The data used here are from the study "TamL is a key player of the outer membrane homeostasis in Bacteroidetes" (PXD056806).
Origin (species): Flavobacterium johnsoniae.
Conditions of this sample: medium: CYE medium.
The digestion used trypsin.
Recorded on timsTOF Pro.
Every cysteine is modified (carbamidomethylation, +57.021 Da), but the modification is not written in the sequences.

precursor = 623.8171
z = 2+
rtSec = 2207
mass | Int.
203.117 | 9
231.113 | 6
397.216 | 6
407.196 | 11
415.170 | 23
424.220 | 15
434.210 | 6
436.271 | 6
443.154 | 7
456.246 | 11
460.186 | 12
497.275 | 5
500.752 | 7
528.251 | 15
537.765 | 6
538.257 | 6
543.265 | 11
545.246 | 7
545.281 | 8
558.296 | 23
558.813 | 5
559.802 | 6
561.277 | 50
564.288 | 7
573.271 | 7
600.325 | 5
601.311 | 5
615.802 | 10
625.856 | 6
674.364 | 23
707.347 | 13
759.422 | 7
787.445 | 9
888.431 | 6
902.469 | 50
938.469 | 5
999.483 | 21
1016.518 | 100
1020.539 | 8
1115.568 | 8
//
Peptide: MVNDLIHNYK
Estimated confidence: firm, 99%
Mass error: +1.6 ppm | Share of listed intensity explained: 70% | Bond coverage: 7 of 9 | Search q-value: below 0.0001 | Organism: Flavobacterium johnsoniae | Residues the ladder does not order: N8-K10
Peak labels: 1016.518 y8, 561.277 y4, 902.469 y7, 674.364 y5, 558.296 y9++, 415.170 HNY internal, 999.483 y8-NH3, 424.220 y3, 460.186 b4, 456.246 NDLI internal, 543.265 y4-H2O, 407.196 y3-NH3, 787.445 y6, 1115.568 y9, 443.154 b4-NH3, 573.271 b5, 231.113 b2